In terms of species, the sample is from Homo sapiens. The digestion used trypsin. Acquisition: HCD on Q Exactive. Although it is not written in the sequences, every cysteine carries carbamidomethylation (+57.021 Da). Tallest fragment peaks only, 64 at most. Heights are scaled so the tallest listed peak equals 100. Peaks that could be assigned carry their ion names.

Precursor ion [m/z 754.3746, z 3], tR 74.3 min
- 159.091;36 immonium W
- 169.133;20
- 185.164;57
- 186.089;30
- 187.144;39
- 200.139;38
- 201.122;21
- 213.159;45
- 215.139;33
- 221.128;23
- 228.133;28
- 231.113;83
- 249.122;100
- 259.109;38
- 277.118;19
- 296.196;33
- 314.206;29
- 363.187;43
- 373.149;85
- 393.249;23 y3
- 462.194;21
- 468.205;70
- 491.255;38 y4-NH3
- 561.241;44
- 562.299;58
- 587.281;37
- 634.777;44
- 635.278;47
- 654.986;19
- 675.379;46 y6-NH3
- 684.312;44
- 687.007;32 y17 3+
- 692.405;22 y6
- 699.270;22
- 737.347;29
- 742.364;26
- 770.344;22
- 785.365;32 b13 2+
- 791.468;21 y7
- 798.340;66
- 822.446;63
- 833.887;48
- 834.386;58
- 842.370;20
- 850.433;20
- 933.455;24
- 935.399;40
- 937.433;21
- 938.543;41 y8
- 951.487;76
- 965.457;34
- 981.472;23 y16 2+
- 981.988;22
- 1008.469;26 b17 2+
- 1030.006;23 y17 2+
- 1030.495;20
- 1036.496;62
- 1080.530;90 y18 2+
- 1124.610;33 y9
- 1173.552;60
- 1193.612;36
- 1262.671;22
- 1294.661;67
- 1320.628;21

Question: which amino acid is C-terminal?
That is lysine (K).

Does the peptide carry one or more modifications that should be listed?
No, there is none to report.

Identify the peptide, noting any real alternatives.
TTPPCTENVHWFVLADFVK - 99%